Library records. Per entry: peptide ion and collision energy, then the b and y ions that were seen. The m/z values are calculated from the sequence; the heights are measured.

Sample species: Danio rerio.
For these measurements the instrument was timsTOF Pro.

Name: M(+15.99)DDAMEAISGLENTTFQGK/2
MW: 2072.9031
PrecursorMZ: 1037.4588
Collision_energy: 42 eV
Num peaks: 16
332.193 79 y3
479.261 33 y4
580.174 53 b5
580.309 14 y5
681.357 31 y6
709.217 13 b6
780.254 57 b7
795.400 34 y7
893.338 29 b8
924.442 31 y8
980.370 20 b9
1037.391 19 b10
1037.526 100 y9
1094.548 13 y10
1181.580 30 y11
1294.664 40 y12

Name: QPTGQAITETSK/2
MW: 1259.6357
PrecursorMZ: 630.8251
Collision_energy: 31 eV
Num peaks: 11
234.145 76 y2
335.193 93 y3
384.188 100 b4
464.235 17 y4
512.246 39 b5
565.283 39 y5
678.367 100 y6
749.404 63 y7
877.463 42 y8
934.484 51 y9
1035.532 78 y10

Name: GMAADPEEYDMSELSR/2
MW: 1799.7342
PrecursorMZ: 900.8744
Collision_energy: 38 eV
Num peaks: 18
189.069 43 b2
260.106 66 b3
262.151 7 y2
331.143 35 b4
375.235 19 y3
446.170 98 b5
504.278 100 y4
591.310 39 y5
672.266 19 b7
722.350 43 y6
801.308 37 b8
837.377 38 y7
964.372 20 b9
1000.440 9 y8
1129.483 7 y9
1258.526 17 y10
1355.578 18 y11
1470.605 7 y12

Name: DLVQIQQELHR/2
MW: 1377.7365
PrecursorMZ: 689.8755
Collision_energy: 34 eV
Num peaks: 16
229.118 40 b2
312.178 43 y2
328.187 79 b3
425.262 28 y3
456.245 10 b4
554.305 12 y4
569.329 18 b5
682.363 38 y5
697.388 5 b6
810.422 100 y6
825.446 7 b7
923.506 2 y7
954.489 10 b8
1051.564 13 y8
1067.573 5 b9
1150.633 6 y9

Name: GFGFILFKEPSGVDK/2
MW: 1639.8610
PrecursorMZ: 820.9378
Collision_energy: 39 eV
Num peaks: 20
262.119 67 b3
262.140 60 y2
361.208 66 y3
409.187 99 b4
418.230 30 y4
505.262 46 y5
522.271 65 b5
602.314 90 y6
635.355 49 b6
731.357 57 y7
782.424 11 b7
859.452 34 y8
910.519 13 b8
1006.520 100 y9
1039.561 43 b9
1119.604 45 y10
1232.688 34 y11
1280.667 27 b12
1379.736 27 b13
1436.778 11 y13

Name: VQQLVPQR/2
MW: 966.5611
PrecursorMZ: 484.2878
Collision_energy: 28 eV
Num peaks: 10
228.134 19 b2
303.178 18 y2
356.193 26 b3
400.230 100 y3
469.277 9 b4
499.299 27 y4
568.345 6 b5
612.383 32 y5
740.441 33 y6
868.500 14 y7

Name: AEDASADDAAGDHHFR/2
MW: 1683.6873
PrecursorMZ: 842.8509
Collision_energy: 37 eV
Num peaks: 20
316.114 77 b3
322.187 15 y2
387.151 25 b4
459.246 54 y3
474.183 63 b5
545.220 49 b6
596.305 54 y4
660.247 32 b7
711.332 100 y5
768.354 77 y6
775.274 79 b8
839.391 68 y7
846.311 54 b9
910.428 39 y8
917.348 76 b10
1025.455 30 y9
1089.397 94 b12
1140.482 55 y10
1211.519 30 y11
1298.551 27 y12

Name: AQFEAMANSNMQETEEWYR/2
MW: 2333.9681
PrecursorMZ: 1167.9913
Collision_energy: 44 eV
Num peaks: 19
338.182 70 y2
347.171 39 b3
476.214 50 b4
524.262 52 y3
547.251 100 b5
653.304 15 y4
678.292 41 b6
749.329 28 b7
782.347 21 y5
863.372 16 b8
883.394 7 y6
950.404 14 b9
1012.437 21 y7
1064.447 15 b10
1140.496 36 y8
1195.487 7 b11
1271.536 23 y9
1323.546 45 b12
1472.611 42 y11

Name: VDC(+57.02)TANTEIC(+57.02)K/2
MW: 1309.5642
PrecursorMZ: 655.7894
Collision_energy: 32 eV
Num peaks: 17
307.143 43 y2
375.133 64 b3
420.228 16 y3
476.181 22 b4
547.218 35 b5
549.270 28 y4
650.318 47 y5
661.261 32 b6
762.309 19 b7
764.361 100 y6
835.398 75 y7
891.351 17 b8
936.445 62 y8
1004.435 8 b9
1096.476 29 y9
1164.466 11 b10
1211.503 21 y10

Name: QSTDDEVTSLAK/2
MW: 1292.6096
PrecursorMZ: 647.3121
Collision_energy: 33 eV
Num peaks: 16
216.098 25 b2
218.150 12 y2
317.146 7 b3
331.234 14 y3
418.266 32 y4
432.173 12 b4
519.314 100 y5
547.199 16 b5
618.382 63 y6
676.242 13 b6
747.425 24 y7
775.310 3 b7
862.452 17 y8
977.479 10 y9
1078.526 14 y10
1165.558 7 y11